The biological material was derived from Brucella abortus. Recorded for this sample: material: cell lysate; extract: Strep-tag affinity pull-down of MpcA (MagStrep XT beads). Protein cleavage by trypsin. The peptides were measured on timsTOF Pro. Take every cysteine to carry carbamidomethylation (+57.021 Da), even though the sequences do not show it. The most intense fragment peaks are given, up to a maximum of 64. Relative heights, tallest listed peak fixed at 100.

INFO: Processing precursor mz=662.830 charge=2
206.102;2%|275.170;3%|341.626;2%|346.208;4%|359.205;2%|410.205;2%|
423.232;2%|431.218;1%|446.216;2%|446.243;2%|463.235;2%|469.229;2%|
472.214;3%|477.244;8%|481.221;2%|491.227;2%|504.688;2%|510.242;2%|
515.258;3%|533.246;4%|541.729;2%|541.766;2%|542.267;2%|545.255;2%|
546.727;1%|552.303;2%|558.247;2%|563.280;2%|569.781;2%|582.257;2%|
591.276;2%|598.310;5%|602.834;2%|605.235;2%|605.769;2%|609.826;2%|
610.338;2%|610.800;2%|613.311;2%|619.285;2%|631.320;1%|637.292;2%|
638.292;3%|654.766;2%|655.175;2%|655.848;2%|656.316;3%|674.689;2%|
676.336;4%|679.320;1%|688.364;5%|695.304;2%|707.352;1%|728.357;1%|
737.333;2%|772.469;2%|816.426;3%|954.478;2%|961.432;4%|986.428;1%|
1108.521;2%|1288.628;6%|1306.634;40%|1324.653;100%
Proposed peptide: ELEHQLNDAGAK (99%)
Mods: none
Theoretical neutral mass: 1323.6419 Da
Explained intensity: 53%
Source protein: Long-chain-fatty-acid--CoA ligase (fadD, Q57F69)
Position in protein: 111-122
Fragment matches:
  275.170 y3
  346.208 y4
  477.244 y9^2
  481.221 b8-18^2
  491.227 b4-18
  533.246 y10-17^2
  541.766 y10^2
  545.255 b10-18^2
  558.247 y6-17
  598.310 y11^2
  619.285 b5-18
  637.292 b5
  688.364 y7
  816.426 y8
  961.432 b8-18
  1324.653 precursor